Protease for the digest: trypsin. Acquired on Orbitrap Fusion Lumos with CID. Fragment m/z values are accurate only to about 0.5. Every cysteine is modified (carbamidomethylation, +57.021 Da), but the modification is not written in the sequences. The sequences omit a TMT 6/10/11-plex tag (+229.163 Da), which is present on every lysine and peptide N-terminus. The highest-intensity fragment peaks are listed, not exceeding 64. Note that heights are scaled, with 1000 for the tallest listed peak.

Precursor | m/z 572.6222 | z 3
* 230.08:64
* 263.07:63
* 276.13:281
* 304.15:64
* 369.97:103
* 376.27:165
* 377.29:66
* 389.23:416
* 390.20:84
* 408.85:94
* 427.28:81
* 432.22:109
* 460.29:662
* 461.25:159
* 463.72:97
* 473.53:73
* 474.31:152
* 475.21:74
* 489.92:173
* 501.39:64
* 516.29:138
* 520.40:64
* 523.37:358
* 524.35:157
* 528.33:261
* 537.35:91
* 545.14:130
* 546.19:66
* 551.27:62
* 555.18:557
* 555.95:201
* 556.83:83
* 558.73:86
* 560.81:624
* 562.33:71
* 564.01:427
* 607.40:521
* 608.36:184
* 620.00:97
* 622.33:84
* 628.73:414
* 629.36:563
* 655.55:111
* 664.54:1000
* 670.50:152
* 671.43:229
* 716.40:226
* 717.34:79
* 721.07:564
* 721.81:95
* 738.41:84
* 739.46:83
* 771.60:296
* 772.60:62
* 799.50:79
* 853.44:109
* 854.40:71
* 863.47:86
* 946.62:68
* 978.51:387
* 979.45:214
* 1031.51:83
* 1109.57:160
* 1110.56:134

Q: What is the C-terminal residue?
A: R, that is, arginine.

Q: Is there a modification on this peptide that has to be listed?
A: None.

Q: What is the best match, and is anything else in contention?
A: LEDEFDMFALTR
Estimated confidence: 99%

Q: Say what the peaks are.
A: 276.13 y2; 389.23 y3; 460.29 y4; 607.40 y5; 304.15 y5^2+; 738.41 y6; 369.97 y6^2+; 853.44 y7; 427.28 y7^2+; 716.40 b4; 863.47 b5; 978.51 b6; 489.92 b6^2+; 1109.57 b7; 555.18 b7^2+; 628.73 b8^2+; 664.54 b9^2+; 721.07 b10^2+; 771.60 b11^2+; 620.00 b8-H2O^2+; 655.55 b9-H2O^2+; 390.20 y3 isotope; 461.25 y4 isotope; 608.36 y5 isotope; 717.34 b4 isotope; 854.40 y7 isotope; 979.45 b6 isotope; 1110.56 b7 isotope

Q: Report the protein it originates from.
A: Target of Myb1 membrane trafficking protein (TOM1, O60784), residues 362 to 373.

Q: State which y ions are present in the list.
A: y2, y3, y4, y5, y6 and y7.